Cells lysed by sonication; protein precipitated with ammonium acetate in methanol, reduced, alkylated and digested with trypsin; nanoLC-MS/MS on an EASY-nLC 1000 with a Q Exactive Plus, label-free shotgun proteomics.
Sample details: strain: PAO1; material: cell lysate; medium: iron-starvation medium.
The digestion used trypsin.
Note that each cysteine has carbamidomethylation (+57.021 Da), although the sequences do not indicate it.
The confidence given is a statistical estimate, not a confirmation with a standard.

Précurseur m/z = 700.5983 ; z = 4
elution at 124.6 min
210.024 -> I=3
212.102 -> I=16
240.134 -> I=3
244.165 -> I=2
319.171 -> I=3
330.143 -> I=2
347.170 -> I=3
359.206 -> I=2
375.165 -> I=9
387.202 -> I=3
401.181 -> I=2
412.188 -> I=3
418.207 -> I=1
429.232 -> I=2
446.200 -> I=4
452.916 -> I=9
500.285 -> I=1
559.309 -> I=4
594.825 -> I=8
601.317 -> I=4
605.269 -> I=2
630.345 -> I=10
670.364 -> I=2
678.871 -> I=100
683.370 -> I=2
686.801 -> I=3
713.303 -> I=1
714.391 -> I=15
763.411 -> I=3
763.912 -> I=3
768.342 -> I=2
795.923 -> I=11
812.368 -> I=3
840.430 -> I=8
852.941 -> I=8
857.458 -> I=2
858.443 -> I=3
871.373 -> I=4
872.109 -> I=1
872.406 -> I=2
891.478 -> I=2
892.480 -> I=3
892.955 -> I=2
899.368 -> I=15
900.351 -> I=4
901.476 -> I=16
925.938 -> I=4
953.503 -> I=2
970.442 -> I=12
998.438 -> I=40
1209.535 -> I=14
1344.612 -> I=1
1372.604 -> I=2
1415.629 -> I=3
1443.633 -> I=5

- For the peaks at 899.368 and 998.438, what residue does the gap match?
  The residue mass of valine (V) is 99.068, which matches the gap of 99.070.

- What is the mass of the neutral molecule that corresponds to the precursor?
  Mass (neutral) 2798.364 Da, computed as (m/z − 1.00728) × 4.

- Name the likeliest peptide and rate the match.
  ADFDRYMVPNYAPAAFIPVRGEGSR (99%)

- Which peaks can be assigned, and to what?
  678.871 [y13^2], 998.438 [b8], 901.476 [y17^2], 212.102 [PN internal], 899.368 [b7], 714.391 [y14^2], 1209.535 [b10], 970.442 [a8], 795.923 [y15^2], 630.345 [y12^2], 375.165 [PNY internal], 452.916 [y13^3], 852.941 [y16^2], 840.430 [y8-NH3], 594.825 [y11^2], 1443.633 [b12], 446.200 [PNYA internal], 559.309 [y10^2], 601.317 [y17^3], 871.373 [a7], 387.202 [PAAF internal], 240.134 [APA internal], 686.801 [b11^2], 319.171 [y3], 1415.629 [a12], 670.364 [y13-NH3^2], 605.269 [b5], 857.458 [y8], 429.232 [y8^2], 1372.604 [b11], 892.955 [y17-NH3^2], 500.285 [PAAFI internal]